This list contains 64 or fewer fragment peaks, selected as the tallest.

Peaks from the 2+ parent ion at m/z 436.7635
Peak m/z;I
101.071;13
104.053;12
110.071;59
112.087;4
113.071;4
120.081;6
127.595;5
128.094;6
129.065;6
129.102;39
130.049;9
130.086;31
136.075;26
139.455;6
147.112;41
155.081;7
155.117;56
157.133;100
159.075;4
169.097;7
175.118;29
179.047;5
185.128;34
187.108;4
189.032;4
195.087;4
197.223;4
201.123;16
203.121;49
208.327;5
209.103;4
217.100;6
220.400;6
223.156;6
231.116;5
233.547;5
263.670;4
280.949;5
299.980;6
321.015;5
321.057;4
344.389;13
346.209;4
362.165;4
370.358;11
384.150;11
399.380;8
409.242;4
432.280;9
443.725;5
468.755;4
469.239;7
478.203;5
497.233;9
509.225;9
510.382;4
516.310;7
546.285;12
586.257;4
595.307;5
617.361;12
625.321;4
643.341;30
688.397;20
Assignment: AIATGLAQK (confidence 0.98)
Share of listed intensity explained: 35%; Bond coverage: 5 of 8; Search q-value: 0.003; Precursor neutral mass: 871.512 Da; Peptide ends: one end was not made by the enzyme; Order taken from the database: A1-I2, G5-L6, A7-Q8
Interpreted peaks: {"101.07": "immonium Q", "129.10": "y1-H2O", "130.09": "y1-NH3", "147.11": "y1", "157.13": "a2", "185.13": "b2", "346.21": "y3", "516.31": "y5", "617.36": "y6", "688.40": "y7"}

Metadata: Conditions of this sample: material: cell-free expression reaction (PURE system); time: 16 h at 37 °C; extract: tryptic digest. Proteins were cut into peptides with trypsin. Mass spectrometer: Q Exactive.